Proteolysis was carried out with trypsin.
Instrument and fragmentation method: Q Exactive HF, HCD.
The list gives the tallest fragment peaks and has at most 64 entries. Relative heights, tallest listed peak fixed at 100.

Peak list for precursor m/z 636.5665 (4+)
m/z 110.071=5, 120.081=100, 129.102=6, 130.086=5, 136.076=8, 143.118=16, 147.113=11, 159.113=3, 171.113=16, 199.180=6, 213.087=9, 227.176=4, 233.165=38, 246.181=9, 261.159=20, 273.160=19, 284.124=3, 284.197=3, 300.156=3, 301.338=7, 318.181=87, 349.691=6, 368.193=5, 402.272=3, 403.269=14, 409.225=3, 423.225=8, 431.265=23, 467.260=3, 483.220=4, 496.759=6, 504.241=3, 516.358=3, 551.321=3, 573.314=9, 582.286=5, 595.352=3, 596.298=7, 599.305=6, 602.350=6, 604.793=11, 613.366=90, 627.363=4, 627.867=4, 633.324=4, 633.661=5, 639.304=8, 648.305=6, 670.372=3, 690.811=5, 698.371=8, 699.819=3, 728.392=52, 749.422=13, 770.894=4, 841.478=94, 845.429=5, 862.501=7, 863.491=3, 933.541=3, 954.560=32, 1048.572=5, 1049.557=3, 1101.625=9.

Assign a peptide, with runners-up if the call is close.
YRAAHVFFTDSCPDALFNELVK
P(correct): 0.99
Other contenders: n/a

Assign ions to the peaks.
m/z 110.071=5 [immonium H], 120.081=100 [immonium F], 129.102=6 [y1-H2O], 130.086=5 [y1-NH3], 136.076=8 [immonium Y], 143.118=16 [?], 147.113=11 [y1], 159.113=3 [?], 171.113=16 [?], 199.180=6 [?], 213.087=9 [?], 227.176=4 [?], 233.165=38 [?], 246.181=9 [y2], 261.159=20 [?], 273.160=19 [?], 284.124=3 [internal-PDA], 284.197=3 [?], 300.156=3 [b5^2+], 301.338=7 [?], 318.181=87 [?], 349.691=6 [b6^2+], 368.193=5 [?], 402.272=3 [?], 403.269=14 [?], 409.225=3 [?], 423.225=8 [b7^2+], 431.265=23 [?], 467.260=3 [?], 483.220=4 [?], 496.759=6 [b8^2+], 504.241=3 [?], 516.358=3 [?], 551.321=3 [?], 573.314=9 [y10^2+], 582.286=5 [b5-NH3], 595.352=3 [?], 596.298=7 [?], 599.305=6 [b5], 602.350=6 [y5], 604.793=11 [b10^2+], 613.366=90 [?], 627.363=4 [?], 627.867=4 [?], 633.324=4 [?], 633.661=5 [?], 639.304=8 [b11-H2O^2+], 648.305=6 [b11^2+], 670.372=3 [?], 690.811=5 [b12-H2O^2+], 698.371=8 [b6], 699.819=3 [b12^2+], 728.392=52 [?], 749.422=13 [y6], 770.894=4 [?], 841.478=94 [?], 845.429=5 [?], 862.501=7 [y7], 863.491=3 [?], 933.541=3 [y8], 954.560=32 [?], 1048.572=5 [y9], 1049.557=3 [?], 1101.625=9 [?].
Probably mixed in: GLFIIDPNGVVK, 2+, precursor 636.37. Ions: b2 171.113, b3 318.181, y4 402.272, b4 431.265, y6 613.366, y7 728.392, y8 841.478, y9 954.560, y10 1101.625